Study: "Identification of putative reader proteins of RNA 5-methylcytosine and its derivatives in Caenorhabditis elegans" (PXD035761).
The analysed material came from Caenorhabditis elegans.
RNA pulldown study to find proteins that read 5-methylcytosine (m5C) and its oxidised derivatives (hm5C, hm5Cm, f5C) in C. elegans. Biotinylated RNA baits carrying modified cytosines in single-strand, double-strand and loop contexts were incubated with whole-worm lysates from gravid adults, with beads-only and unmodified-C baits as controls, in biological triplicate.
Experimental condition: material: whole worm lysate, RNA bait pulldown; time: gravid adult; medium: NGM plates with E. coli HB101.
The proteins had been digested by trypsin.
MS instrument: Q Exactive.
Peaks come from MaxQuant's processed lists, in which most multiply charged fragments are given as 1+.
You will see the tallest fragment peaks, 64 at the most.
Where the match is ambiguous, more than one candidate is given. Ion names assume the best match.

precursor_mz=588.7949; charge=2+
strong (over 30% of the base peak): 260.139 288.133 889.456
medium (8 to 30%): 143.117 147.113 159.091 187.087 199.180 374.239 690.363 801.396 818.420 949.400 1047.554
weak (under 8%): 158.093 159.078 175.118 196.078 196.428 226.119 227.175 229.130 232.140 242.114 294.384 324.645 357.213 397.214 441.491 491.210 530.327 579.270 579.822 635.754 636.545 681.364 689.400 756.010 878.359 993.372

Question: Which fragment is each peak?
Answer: 147.113 is y1+ +K; 374.239 is y3+ +NL; 530.327 is y5+ +GV; 690.363 is y6+ +C(+57.02); 818.420 is y7+ +Q; 889.456 is y8+ +A; 288.133 is b2+ +TW; 357.213 is y3-NH3+; 801.396 is y7-NH3+; 260.139 is a2+; 159.091 is imm W

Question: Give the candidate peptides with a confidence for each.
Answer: TWAQC(+57.02)GVNLK
Conf.: 99%

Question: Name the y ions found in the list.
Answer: y1, y3, y5, y6, y7 and y8.